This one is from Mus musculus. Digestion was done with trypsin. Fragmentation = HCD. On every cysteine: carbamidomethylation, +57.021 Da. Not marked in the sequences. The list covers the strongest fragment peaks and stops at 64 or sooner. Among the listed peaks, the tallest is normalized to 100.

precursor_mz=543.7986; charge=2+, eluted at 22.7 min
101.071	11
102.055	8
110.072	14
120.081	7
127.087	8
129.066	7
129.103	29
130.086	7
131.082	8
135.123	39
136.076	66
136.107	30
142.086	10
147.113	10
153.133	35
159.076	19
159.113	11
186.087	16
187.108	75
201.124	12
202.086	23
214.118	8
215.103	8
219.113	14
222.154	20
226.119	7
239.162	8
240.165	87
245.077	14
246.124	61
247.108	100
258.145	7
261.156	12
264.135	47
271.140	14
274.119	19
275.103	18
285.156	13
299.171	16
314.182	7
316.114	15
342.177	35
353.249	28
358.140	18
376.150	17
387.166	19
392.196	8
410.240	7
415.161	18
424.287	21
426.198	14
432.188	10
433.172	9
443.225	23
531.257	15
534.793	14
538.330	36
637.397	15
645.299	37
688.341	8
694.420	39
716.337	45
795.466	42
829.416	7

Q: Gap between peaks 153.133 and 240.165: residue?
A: The residue matching the gap of 87.032 is serine (S), residue mass 87.032.

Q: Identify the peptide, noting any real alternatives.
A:
#1 QYTGVNAISK(+6.02) (99%)

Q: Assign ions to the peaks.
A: 101.071 a1; 131.082 int(TG-CO); 135.123 y1-H2O; 136.076 imm Y; 136.107 y1-NH3; 153.133 y1; 159.076 int(TG); 186.087 int(NA); 201.124 int(IS); 214.118 int(VN); 222.154 y2-H2O; 240.165 y2; 258.145 int(TGV); 261.156 y5-NH3²⁺; 264.135 a2; 271.140 int(GVN); 274.119 b2-H2O; 275.103 b2-NH3; 285.156 int(VNA); 299.171 int(NAI); 342.177 int(GVNA); 353.249 y3; 376.150 b3-NH3; 424.287 y4; 432.188 b4-H2O; 433.172 b4-NH3; 531.257 b5-H2O; 534.793 prec-H2O²⁺; 538.330 y5; 637.397 y6; 645.299 b6-H2O; 694.420 y7; 716.337 b7-H2O; 795.466 y8; 829.416 b8-H2O